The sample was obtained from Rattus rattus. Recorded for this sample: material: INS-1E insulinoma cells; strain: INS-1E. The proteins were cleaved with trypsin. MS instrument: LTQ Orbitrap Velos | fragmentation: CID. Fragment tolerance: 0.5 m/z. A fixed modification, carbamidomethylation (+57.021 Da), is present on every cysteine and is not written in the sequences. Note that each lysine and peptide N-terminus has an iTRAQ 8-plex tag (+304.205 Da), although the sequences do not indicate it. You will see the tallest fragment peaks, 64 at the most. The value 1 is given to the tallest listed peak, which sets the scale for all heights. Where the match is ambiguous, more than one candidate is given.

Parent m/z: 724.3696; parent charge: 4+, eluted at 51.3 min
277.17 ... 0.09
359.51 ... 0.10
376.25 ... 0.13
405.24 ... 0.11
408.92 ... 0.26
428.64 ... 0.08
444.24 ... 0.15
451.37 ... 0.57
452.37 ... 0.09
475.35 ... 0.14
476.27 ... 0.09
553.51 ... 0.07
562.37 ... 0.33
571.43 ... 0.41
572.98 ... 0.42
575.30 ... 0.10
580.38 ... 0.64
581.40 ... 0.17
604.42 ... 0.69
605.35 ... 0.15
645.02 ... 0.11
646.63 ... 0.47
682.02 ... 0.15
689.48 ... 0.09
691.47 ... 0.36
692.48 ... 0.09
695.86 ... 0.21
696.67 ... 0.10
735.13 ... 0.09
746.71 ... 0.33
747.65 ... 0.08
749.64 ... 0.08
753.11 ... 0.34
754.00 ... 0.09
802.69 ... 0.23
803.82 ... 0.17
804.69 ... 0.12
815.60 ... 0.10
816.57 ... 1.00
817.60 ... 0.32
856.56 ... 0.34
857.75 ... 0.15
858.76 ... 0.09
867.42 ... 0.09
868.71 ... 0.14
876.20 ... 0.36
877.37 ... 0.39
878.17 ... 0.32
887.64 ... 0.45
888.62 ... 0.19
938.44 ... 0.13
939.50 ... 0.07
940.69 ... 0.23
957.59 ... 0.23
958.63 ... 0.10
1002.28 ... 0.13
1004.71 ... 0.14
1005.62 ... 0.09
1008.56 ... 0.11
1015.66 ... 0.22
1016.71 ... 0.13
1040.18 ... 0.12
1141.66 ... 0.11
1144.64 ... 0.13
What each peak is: [(816.57, "b5"), (604.42, "b3"), (580.38, "y2"), (451.37, "y1"), (887.64, "b6"), (571.43, "y7++"), (877.37, "b13++"), (691.47, "y3-H2O"), (876.20, "y12++"), (856.56, "y4"), (753.11, "y10++"), (746.71, "b11++"), (817.60, "b5 13C"), (957.59, "y5"), (802.69, "y11++"), (940.69, "y13++"), (1015.66, "b7"), (695.86, "b10++"), (888.62, "b6 13C"), (581.40, "y2 13C"), (857.75, "y4 13C"), (605.35, "b3 13C"), (1004.71, "y14++"), (475.35, "b2"), (868.71, "b13-H2O++"), (376.25, "b1"), (1144.64, "b8"), (1016.71, "b7 13C"), (1040.18, "y15++"), (645.02, "y8++"), (1141.66, "y7"), (958.63, "y5 13C"), (689.48, "a4"), (452.37, "y1 13C"), (428.64, "y4++")]
Best candidate: AVEIVAQEM(+15.99)VTDM(+15.99)PSTFEEK 0.99
Modifications: oxidation on M9 and oxidation on M13 | Mass error: -2.0 ppm | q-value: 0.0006 | Observed mass: 2893.449 Da | Order not shown by the fragments: I4-V5, P14-S15, F17-E18